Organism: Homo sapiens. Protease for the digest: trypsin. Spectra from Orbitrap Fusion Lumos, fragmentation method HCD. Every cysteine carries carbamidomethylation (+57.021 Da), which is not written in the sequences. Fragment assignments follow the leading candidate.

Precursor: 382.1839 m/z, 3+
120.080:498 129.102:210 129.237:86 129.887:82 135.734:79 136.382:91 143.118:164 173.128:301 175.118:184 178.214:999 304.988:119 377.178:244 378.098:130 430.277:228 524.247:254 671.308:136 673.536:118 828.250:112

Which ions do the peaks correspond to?
120.080: imm F | 175.118: y1 | 377.178: y3 | 524.247: y4 | 671.308: y5

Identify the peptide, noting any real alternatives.
GK(+114.04)SSFFSDR, high

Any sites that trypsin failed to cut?
The peptide contains none.

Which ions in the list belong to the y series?
y1, y3, y4 and y5.